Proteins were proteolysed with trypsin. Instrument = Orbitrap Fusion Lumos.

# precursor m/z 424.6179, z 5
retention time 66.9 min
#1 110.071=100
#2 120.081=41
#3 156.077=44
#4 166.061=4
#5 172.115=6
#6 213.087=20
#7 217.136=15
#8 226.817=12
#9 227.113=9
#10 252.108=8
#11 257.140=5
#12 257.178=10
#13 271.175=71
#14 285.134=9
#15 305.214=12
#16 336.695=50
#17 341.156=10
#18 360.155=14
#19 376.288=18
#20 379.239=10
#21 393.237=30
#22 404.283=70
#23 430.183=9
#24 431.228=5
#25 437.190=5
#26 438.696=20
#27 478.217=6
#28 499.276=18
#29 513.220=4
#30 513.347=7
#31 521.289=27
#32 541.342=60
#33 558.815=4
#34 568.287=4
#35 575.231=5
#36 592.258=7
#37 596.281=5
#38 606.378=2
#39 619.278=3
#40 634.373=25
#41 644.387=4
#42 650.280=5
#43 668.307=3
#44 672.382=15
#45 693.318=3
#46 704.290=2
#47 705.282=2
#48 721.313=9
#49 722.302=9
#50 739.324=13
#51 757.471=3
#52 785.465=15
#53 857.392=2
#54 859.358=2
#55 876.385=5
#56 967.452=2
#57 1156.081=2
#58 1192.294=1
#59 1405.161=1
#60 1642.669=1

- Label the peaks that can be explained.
  110.071 H immonium
120.081 F immonium
156.077 y1
213.087 internal PD
227.113 y2
252.108 internal NH
257.140 internal HF-CO
271.175 b2++
285.134 internal HF
305.214 whole tag
336.695 b3++
341.156 y3
360.155 internal PDF
376.288 a1
393.237 b4++
404.283 b1
430.183 y7-NH3++
437.190 internal NHNA
438.696 y7++
478.217 y4
499.276 b6++
513.220 internal FNHN
513.347 a2
541.342 b2
575.231 y5-NH3
592.258 y5
596.281 internal PDFVH
619.278 y10++
644.387 a3
672.382 b3
722.302 y6-NH3
739.324 y6
757.471 a4
785.465 b4
859.358 y7-NH3
876.385 y7

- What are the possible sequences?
  (+304.21)-VHMLPDFVHFNHNAH
Confidence: confident, 99%
Alternatives: none

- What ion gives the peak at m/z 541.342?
  The peak at m/z 541.342 comes from b2, that is, the first 2 residues (VH), charge 1+.

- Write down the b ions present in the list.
  b1, b2, b3, b4 and b6.

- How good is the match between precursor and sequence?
  The calculated m/z comes out at 424.6181, for an error of -0.5 ppm.

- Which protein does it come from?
  Cytochrome c3 (Bd1607, Q6MMM0), residues 116 to 130.